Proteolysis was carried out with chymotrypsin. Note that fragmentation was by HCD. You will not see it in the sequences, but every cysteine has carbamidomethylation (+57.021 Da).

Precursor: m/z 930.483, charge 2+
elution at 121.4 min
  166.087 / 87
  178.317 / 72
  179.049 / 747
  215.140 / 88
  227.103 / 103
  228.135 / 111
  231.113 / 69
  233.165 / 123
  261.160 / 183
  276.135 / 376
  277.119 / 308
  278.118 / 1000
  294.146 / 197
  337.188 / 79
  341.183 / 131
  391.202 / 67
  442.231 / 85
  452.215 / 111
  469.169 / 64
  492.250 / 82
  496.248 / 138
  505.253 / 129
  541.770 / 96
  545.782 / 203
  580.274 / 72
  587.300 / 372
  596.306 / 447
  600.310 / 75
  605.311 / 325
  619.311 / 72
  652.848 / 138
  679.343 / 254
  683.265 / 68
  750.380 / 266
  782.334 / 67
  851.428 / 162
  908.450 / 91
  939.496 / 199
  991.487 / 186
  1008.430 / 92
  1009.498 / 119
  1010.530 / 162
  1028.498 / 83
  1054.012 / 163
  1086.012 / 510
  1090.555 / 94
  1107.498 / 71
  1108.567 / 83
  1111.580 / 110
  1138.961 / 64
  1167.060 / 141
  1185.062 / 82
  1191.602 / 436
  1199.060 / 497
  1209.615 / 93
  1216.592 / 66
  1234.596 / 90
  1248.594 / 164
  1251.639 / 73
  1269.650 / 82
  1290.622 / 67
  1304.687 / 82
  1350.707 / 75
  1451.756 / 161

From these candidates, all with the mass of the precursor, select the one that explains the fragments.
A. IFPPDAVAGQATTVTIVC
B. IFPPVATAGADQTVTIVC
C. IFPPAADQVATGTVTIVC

Option C.

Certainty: confident
What each peak is: {"179.049": "y(1)+", "233.165": "a(2)+", "261.160": "b(2)+", "278.118": "y(2)+", "337.188": "internal-PPAA", "391.202": "y(3)+", "452.215": "internal-PPAAD", "492.250": "y(4)+", "580.274": "internal-PPAADQ", "939.496": "b(9)+", "1010.530": "b(10)+", "1111.580": "b(11)+", "1251.639": "b(13)-H2O+", "1269.650": "b(13)+", "1350.707": "b(14)-H2O+", "1451.756": "b(15)-H2O+"}